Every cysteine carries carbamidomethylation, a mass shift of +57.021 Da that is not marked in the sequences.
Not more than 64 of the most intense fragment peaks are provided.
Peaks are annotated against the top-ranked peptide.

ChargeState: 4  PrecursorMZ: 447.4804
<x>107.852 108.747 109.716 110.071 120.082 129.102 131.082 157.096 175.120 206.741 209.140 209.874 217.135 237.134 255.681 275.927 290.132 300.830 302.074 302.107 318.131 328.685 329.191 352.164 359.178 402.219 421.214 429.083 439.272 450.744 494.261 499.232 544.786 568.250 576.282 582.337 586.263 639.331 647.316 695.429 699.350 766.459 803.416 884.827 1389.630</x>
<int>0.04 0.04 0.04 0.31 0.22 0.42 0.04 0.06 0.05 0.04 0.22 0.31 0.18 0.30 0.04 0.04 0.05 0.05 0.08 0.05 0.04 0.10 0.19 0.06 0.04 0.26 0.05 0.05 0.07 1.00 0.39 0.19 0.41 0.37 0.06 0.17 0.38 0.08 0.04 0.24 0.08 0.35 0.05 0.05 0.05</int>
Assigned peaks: {"y(1)+ +R": 175.120, "y(3)+ +PG": 329.191, "y(7)++": 328.685, "y(8)++ +F": 402.219, "y(9)++ +P": 450.744, "y(9)+++": 300.830, "y(10)++ +S": 494.261, "y(11)++ +T": 544.786, "b(2)+ +HV": 237.134, "b(3)+ +D": 352.164, "b(4)+ +F": 499.232, "b(5)+ +S": 586.263, "b(6)+ +L": 699.350, "y(7)-NH3+": 639.331, "b(5)-H2O+": 568.250, "a(2)+": 209.140, "immonium H": 110.071, "immonium F": 120.082}
Peptide call: HVDFSLTSPFGGGRPGR, 0.99
Modified residues: none
Chemical formula: C79H119N25O23
Mass error: +0.8 ppm
Neutral mass: 1785.892 Da

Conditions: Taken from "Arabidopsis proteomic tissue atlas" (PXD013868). Derived from Arabidopsis thaliana. The sample: strain: Columbia-0; genotype: wild type. The digest was prepared with trypsin. Setup: Q Exactive HF, HCD.